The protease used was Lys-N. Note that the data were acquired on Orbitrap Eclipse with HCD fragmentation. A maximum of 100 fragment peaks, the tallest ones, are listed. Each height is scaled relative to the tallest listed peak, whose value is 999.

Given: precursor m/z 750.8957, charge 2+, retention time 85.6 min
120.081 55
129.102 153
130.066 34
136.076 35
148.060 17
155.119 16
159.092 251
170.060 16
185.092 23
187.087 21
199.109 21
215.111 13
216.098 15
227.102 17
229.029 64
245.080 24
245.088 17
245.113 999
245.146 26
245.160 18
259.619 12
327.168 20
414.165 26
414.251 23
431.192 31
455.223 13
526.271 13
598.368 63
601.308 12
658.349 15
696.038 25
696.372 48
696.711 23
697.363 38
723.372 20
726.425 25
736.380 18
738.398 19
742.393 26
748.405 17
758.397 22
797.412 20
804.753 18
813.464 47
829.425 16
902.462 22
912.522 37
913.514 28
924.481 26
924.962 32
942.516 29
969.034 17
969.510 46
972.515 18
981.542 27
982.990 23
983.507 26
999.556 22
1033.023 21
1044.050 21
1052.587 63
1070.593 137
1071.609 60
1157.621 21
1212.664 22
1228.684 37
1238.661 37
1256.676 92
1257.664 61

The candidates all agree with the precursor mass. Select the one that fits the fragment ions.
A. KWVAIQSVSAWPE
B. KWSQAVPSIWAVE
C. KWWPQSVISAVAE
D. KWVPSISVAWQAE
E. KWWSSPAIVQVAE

The peptide is KWVAIQSVSAWPE (A). The matched b and y ions number 11 for A, 2 for B, 1 for C, 2 for D and 2 for E.

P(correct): 99%
Explained peaks: y1 +E (148.060), y2 +P (245.113), y3 +W (431.192), b3 +KWV (414.251), b5 +AI (598.368), b6 +Q (726.425), b7 +S (813.464), b8 +V (912.522), b9 +S (999.556), b10 +A (1070.593), b11 +W (1256.676), y2-H2O (227.102), b9-H2O (981.542), b10-H2O (1052.587), b11-H2O (1238.661), a11 (1228.684), prec-NH3++ (742.393), int QS (216.098), imm W (159.092)